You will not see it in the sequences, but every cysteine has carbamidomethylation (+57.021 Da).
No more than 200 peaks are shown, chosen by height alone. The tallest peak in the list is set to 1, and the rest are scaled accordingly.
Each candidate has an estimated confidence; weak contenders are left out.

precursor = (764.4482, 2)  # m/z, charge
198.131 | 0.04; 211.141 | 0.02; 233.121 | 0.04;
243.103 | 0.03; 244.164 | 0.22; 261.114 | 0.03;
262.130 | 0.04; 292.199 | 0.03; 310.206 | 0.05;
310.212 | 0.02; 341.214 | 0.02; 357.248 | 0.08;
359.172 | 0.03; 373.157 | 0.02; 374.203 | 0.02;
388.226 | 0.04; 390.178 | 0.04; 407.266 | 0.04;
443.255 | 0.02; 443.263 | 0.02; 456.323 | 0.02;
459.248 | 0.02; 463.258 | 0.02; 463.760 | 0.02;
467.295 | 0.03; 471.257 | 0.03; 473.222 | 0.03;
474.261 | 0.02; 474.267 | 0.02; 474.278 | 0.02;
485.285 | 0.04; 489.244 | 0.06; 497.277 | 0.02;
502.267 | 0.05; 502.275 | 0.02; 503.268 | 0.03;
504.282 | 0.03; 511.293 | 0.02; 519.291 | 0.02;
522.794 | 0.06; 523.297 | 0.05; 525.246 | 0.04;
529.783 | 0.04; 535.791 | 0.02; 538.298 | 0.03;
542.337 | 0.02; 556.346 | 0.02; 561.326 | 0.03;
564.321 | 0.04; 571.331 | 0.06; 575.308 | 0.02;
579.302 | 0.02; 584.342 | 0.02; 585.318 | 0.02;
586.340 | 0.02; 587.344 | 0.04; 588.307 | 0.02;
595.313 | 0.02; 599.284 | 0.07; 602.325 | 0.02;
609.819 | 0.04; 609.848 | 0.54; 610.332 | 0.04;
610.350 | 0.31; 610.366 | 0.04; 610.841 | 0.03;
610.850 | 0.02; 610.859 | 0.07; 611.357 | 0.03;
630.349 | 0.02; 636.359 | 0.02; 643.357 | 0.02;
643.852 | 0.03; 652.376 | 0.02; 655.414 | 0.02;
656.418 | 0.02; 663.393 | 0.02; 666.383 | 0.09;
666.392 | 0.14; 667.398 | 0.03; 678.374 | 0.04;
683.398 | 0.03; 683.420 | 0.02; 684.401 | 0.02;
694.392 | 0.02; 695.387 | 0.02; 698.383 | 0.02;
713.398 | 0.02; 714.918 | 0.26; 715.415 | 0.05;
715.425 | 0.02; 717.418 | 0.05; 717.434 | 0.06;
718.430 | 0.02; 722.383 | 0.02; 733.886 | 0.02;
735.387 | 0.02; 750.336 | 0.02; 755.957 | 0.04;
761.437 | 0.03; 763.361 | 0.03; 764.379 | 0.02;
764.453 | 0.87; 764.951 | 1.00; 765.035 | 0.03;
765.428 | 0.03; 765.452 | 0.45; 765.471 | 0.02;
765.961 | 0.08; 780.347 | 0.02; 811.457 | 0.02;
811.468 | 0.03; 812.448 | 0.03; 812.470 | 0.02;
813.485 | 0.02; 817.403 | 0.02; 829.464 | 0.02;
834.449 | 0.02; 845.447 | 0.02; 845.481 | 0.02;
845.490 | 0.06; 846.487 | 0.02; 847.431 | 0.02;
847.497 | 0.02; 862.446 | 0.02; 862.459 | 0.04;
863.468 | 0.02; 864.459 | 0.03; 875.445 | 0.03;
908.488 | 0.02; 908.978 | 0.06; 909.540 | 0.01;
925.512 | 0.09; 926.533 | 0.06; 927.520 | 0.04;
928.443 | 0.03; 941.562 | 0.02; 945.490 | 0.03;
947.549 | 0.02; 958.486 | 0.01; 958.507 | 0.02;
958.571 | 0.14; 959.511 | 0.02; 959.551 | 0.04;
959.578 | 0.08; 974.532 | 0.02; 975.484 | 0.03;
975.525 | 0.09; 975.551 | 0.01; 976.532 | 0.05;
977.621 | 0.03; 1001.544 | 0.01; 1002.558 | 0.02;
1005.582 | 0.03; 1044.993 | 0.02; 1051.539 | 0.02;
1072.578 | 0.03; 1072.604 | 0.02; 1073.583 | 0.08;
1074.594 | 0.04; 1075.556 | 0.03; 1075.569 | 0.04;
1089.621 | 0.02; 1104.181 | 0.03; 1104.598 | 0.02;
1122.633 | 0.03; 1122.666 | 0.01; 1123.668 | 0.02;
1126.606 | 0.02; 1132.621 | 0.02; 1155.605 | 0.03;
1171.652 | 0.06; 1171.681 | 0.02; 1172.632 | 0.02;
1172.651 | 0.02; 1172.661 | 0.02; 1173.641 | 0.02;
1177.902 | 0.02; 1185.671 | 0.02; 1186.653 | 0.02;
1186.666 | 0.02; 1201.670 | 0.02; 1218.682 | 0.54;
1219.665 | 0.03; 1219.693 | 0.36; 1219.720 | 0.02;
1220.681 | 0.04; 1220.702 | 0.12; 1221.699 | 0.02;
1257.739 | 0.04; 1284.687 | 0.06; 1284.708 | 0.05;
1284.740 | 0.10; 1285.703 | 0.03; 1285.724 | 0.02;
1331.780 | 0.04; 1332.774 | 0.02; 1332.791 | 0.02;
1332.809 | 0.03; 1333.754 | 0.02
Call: VPLPYIQNFVLPK (confidence 0.99)
Molecular formula: C76H118N16O17; Precursor mass error: -2.8 ppm; Share of listed intensity explained: 59%; Cleavages seen: 11 of 12; Protein match: 50S ribosomal protein L10e (NEF87_000099, A0ABY6HMU7); Taxon: Candidatus Lokiarchaeum; Residues whose order the peaks leave open: P12-K13
Marked peaks:
y2 244.164
b3-H2O 292.199
b3 310.212
y3 357.248
QNF internal 390.178
b4 407.266
y4 456.323
PLPY internal 471.257
QNFV internal 489.244
PYIQ internal 502.267
PYIQ internal iso1 503.268
y9^2+ 561.326
PLPYI internal 584.342
y10^2+ 609.848
y10^2+ iso1 610.350
y10^2+ iso2 610.850
a6 655.414
a6 iso1 656.418
y11^2+ 666.392
b6 683.420
y12^2+ 714.918
y12^2+ iso1 715.415
y12^2+ iso1 715.425
y6 717.434
precursor^2+ 764.453
precursor^2+ iso1 764.951
precursor^2+ iso2 765.452
b7 811.468
b7 iso1 812.470
y7 845.490
y7 iso1 846.487
b8-NH3 908.488
b8 925.512
y8-NH3 941.562
y8 958.571
y8 iso1 959.578
b9 1072.578
y9-NH3 1104.598
b10 1171.652
b10 iso1 1172.651
y10-NH3 1201.670
y10 1218.682
y10 iso1 1219.693
y10 iso2 1220.702
y10 iso3 1221.699
b11 1284.740
y11 1331.780
y11 iso1 1332.774
y11 iso1 1332.791

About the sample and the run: Organism(s): Candidatus Lokiarchaeum ossiferum. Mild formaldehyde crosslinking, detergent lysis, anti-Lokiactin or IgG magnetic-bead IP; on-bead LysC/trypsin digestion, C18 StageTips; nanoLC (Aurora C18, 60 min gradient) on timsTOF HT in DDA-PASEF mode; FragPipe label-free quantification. The sample: material: formaldehyde-crosslinked cell lysate; treatment: IgG beads (control); extract: immunoprecipitation, on-bead digest. Protease used: trypsin. Instrument used: timsTOF HT.